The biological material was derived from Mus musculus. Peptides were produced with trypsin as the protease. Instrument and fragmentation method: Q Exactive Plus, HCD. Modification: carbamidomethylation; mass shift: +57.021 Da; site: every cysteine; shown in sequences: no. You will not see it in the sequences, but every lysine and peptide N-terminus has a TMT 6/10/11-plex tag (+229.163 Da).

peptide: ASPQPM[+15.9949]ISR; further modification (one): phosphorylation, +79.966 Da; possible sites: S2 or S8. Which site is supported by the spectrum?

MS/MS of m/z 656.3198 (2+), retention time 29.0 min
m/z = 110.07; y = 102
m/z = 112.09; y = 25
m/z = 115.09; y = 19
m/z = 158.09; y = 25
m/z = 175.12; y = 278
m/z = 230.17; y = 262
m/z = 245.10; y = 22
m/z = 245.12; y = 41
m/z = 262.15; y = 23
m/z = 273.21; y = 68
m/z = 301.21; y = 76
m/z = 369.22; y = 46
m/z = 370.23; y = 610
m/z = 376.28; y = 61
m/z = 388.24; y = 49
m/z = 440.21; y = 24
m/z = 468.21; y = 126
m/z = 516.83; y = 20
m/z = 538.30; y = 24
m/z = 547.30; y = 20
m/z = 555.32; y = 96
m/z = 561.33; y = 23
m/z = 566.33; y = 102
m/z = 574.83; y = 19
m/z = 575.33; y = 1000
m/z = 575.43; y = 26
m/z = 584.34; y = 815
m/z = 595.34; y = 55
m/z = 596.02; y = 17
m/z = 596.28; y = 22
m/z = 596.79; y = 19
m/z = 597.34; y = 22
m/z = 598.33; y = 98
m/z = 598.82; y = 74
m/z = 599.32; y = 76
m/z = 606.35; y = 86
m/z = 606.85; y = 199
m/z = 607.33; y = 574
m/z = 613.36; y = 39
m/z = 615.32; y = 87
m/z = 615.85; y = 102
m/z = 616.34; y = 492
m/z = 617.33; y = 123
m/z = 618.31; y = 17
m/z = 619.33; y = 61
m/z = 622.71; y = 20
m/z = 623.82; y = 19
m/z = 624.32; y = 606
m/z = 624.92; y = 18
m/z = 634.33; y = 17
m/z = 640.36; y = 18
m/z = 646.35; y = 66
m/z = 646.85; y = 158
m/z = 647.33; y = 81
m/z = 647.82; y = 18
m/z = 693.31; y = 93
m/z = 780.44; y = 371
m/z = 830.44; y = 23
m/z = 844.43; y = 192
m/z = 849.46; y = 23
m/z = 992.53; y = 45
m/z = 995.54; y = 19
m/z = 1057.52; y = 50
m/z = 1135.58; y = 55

The modified site is S2, giving AS[+79.9663]PQPM[+15.9949]ISR. S2 accounts for b2 at 468.21, b4 at 693.31 and y7 at 844.43, which S8 cannot do.

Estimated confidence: 0.99
Labelled peaks: 175.12: y1; 262.15: y2; 619.33: y5; 844.43: y7; 301.21: b1; 468.21: b2; 693.31: b4; 158.09: y1-NH3; 245.12: y2-NH3; 555.32: y5-CH4SO; 780.44: y7-CH4SO; 370.23: b2-H3PO4; 595.34: b4-H3PO4; 273.21: a1; 440.21: a2; 607.33: precursor-H3PO4^2; 624.32: precursor-CH4SO^2; 112.09: immonium R-NH3; 230.17: tag ion